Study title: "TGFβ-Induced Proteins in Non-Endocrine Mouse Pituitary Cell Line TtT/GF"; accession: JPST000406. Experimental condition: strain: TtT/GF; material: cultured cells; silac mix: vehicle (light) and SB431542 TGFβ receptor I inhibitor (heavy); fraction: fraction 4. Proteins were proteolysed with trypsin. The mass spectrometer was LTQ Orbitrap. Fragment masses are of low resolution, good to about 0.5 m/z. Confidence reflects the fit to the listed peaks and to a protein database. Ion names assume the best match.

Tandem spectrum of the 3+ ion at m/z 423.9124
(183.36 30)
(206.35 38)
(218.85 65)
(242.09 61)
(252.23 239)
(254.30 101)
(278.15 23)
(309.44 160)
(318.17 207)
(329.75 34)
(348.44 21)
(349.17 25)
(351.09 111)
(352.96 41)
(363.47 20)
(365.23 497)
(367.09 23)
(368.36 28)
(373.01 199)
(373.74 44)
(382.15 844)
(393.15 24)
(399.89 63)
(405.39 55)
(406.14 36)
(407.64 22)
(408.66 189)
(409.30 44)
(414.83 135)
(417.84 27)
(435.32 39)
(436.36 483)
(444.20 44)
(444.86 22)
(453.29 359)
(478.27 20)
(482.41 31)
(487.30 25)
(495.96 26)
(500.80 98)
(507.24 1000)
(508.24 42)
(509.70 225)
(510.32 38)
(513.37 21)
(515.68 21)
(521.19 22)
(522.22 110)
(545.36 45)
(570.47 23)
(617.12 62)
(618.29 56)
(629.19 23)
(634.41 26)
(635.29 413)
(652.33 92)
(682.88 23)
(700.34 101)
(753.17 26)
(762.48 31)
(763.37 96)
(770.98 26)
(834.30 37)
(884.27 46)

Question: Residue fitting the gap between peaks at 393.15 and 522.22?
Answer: Between the peaks lies a gap of 129.07, matching glutamate (E), for which the residue mass is 129.04.

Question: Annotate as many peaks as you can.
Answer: 507.24 (y5); 382.15 (b6 2+); 365.23 (y3); 436.36 (y4); 635.29 (b5 or y6); 453.29 (b8 2+); 252.23 (y2); 509.70 (b9 2+); 318.17 (b5 2+ or y6 2+); 408.66 (b7-H2O 2+); 522.22 (b4); 254.30 (y5 2+); 500.80 (b9-H2O 2+); 763.37 (b6); 545.36 (b10 2+); 508.24 (y5 M+1); 393.15 (b3)

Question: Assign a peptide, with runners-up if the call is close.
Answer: K(+6)EEELQAALAR(+6)
Chance of being right: 0.99

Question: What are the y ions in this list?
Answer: y2, y3, y4 and y5.

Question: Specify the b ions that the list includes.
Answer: b3, b4, b6, b8, b9 and b10.

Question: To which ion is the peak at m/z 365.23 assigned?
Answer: m/z 365.23 is due to y3, that is, the last 3 residues (LAR), charge 1+.

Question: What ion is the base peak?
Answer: The annotation at m/z 507.24 is y5, which stands for the last 5 residues (AALAR), charge 1+.